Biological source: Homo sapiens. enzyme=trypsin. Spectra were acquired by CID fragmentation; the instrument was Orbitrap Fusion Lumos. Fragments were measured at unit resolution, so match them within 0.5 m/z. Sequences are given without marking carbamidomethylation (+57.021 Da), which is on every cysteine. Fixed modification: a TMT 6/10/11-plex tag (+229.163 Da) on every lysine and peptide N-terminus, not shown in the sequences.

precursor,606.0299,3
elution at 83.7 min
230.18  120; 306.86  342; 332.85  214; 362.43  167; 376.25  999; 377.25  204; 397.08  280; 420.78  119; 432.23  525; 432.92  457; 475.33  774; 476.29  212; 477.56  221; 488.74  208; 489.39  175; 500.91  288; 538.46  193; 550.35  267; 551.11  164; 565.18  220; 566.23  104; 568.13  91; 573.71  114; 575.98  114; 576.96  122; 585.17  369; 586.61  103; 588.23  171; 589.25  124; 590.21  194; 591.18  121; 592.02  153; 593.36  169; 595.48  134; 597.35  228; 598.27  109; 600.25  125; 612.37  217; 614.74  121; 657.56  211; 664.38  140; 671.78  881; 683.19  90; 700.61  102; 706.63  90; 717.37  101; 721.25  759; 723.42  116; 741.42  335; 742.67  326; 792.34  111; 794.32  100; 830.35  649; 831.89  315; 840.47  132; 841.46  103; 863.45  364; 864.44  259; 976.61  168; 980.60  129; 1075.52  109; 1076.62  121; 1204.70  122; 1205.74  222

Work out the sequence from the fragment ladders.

The precursor ion at m/z 606.0299 carries charge 3+, so its neutral mass is 1815.068 Da.

y-ion series, C-terminus onward, starting at 19.018 (water plus a proton):
y1 376.25: +357.23 = K(+229.16)
y2 475.33: +99.08 = V
y3 612.37: +137.04 = H
y4 741.42: +129.05 = E
y5 840.47: +99.05 = V
The last y ion falls 975.61 short of MH+, which corresponds to a stretch that the mass alone does not identify

b ladder, starting at 1.007 for a proton, read from the N-terminus:
b? 664.38: +663.37 = a stretch that the mass alone does not identify
b? 792.34: +127.96 = Q
b? 863.45: +71.11 = A
b? 976.61: +113.16 = L/I
b? 1075.52: +98.91 = V
b? 1204.70: +129.18 = E
What remains between the final b ion and the whole peptide (MH+, less water)? 593.36 = a stretch that the mass alone does not identify

That gives {663.37}QALVEHVK; these steps do not settle the rest. Leu and Ile weigh the same, so both are written L.

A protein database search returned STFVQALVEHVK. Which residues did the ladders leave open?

663.37: [TMT6plex]-STFV, 663.379 by calculation
Total: 1815.066 Da calculated, 1815.068 Da from the precursor.

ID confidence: secure
Fragment ions: 306.86 y3++, 376.25 y1, 377.25 y1 iso1, 420.78 y5++, 432.23 b6++, 475.33 y2, 476.29 y2 iso1, 477.56 y6++, 488.74 b7++, 500.91 y11+++, 538.46 b8++, 576.96 y8++, 600.25 precursor-H2O+++, 612.37 y3, 664.38 b4, 671.78 b10++, 721.25 b11++, 723.42 y4-H2O, 741.42 y4, 792.34 b5, 840.47 y5, 863.45 b6, 864.44 b6 iso1, 976.61 b7, 1075.52 b8, 1204.70 b9